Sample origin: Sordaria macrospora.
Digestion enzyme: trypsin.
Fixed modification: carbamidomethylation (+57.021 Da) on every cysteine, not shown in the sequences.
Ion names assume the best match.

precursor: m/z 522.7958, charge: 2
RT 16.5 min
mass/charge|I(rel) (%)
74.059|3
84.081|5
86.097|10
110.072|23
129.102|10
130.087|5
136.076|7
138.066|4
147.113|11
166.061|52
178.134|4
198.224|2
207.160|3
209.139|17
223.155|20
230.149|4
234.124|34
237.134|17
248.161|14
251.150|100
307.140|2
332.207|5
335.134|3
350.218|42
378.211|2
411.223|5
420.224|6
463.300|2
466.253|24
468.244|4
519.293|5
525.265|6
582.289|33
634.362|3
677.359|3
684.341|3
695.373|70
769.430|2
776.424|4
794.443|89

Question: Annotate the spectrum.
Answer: immonium T at 74.06, immonium K-NH3 at 84.08, immonium L/I at 86.10, immonium H at 110.07, y1-H2O at 129.10, y1-NH3 at 130.09, immonium Y at 136.08, y1 at 147.11, internal-HV-CO at 209.14, a2 at 223.16, y2-H2O at 230.15, internal-HV at 237.13, y2 at 248.16, b2 at 251.15, b3-H2O at 332.21, internal-GGGY at 335.13, b3 at 350.22, y3 at 411.22, b4 at 463.30, y9++ at 466.25, y4 at 468.24, y5 at 525.27, y6 at 582.29, b7 at 634.36, y7-H2O at 677.36, y7 at 695.37, y8-H2O at 776.42, y8 at 794.44

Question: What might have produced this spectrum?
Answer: IHVLGGGYTK
Certainty: 99%
Alternatives: none in contention